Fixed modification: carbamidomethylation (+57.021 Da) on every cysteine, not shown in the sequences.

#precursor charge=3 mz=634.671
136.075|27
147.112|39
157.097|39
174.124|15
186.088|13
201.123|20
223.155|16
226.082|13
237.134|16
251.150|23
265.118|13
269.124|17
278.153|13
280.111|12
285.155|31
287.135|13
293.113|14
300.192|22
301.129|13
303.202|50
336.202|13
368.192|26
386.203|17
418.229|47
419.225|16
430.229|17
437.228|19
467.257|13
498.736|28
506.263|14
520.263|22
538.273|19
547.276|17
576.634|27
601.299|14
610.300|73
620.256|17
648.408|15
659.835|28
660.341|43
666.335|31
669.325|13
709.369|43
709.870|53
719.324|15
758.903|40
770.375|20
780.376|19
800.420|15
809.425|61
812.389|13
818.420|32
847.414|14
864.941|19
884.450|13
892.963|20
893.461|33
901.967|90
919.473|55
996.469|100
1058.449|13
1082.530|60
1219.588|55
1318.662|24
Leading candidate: VGQTVVVHYTGTLEN[+0.9840]GVK
Confidence: very strong, 99%
Could also be: n/a
Molecular formula: C84H136N22O28
Theoretical neutral mass: 1900.9894 Da
Intensity explained: 68%
Backbone bonds with an ion: 14 of 17
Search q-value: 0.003
Species: Nezara viridula
Peaks accounted for: y1 at 147.112 | y3 at 303.202 | y4 at 418.229 | y5 at 547.276 | y8 at 818.420 | y9 at 919.473 | y10 at 1082.530 | y11 at 1219.588 | y11 2+ at 610.300 | y12 at 1318.662 | y12 2+ at 659.835 | y13 2+ at 709.369 | y14 2+ at 758.903 | y15 2+ at 809.425 | y17 2+ at 901.967 | b2 at 157.097 | b3 at 285.155 | b4 at 386.203 | y11-H2O 2+ at 601.299 | y16-NH3 2+ at 864.941 | y17-H2O 2+ at 892.963 | y17-NH3 2+ at 893.461 | b4-H2O at 368.192 | b5-H2O at 467.257 | int. GQ at 186.088 | int. TV at 201.123 | int. VH at 237.134 | int. YT at 265.118 | int. GQT-H2O at 269.124 | int. GQT at 287.135 | int. TVV at 300.192 | int. HY at 301.129 | int. VVH at 336.202 | imm. Y at 136.075 | y12 2+ isotope at 660.341 | y13 2+ isotope at 709.870

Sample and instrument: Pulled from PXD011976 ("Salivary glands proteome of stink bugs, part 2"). The analysed material came from Nezara viridula. Experimental condition: material: salivary glands; sex and stage: mature female; extract: soluble protein extract, trypsin digest. Enzymatic digestion was performed using trypsin. The mass spectrometer was Q Exactive Plus.